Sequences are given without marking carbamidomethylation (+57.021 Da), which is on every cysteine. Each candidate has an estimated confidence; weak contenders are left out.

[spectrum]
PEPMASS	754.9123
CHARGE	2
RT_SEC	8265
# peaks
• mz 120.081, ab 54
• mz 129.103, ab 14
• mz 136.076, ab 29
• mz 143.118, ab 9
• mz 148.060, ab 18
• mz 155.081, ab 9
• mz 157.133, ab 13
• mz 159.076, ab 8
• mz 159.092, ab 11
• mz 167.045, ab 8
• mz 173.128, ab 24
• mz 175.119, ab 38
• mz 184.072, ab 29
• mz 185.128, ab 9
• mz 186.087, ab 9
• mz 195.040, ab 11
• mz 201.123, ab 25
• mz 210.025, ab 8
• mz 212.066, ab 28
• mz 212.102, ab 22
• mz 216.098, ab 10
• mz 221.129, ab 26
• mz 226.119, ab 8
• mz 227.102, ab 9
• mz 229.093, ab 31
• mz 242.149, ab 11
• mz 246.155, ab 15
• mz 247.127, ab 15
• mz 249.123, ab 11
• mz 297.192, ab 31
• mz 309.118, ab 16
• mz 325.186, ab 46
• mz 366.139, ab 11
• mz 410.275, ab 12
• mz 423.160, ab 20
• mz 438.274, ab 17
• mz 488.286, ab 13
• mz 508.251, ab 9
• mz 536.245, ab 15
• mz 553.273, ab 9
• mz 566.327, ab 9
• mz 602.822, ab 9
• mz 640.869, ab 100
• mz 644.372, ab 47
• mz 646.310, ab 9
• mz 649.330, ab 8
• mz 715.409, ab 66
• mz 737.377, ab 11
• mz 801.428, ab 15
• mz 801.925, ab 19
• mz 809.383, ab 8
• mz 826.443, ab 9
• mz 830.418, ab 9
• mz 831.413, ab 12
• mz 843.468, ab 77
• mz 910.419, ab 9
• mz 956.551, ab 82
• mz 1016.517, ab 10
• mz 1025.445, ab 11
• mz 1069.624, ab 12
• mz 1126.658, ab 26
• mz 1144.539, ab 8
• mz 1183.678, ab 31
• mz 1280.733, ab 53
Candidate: NNPGGLLQAGVEIAR
Probability: 0.99
Alternative assignments: none found
Mods: none
Calculated mass: 1507.8107 Da
Share of listed intensity explained: 61%
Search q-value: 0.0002
Observed mass: 1507.810 Da
Interpreted peaks: internal PG 155.08; internal IA-CO 157.13; y(1) 175.12; internal IA 185.13; b(2)-NH3 212.07; internal NP 212.10; b(2) 229.09; internal LQ 242.15; y(2) 246.16; b(3)-NH3 309.12; internal PGGL 325.19; b(4)-NH3 366.14; b(5)-NH3 423.16; internal PGGLL 438.27; y(4) 488.29; b(6)-NH3 536.25; b(6) 553.27; internal PGGLLQ 566.33; y(13)++ 640.87; y(6) 644.37; b(7)-NH3 649.33; y(7) 715.41; y(8)-NH3 826.44; y(8) 843.47; y(9) 956.55; y(11) 1126.66; y(12) 1183.68; y(13) 1280.73

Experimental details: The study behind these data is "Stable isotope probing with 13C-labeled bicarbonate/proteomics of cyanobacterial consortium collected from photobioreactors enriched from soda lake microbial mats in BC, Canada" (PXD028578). The sample is from Phormidium sp. OSCR. Stable isotope probing with 13C-bicarbonate combined with metaproteomics was used to follow carbon transfer from the cyanobacterium Candidatus Phormidium alkaliphilum to heterotrophic members of an alkaliphilic soda-lake consortium. Cultures from a stirred photobioreactor received 2% 13C bicarbonate under a 16:8 h light:dark cycle. Samples were taken initially and at the end of each day and night over two days. Experimental condition: material: cell pellet; treatment: 13C-bicarbonate (2% 13C); setting: stirred photobioreactor, 16:8 h light:dark. Protease used: trypsin. Measured on Q Exactive (HCD).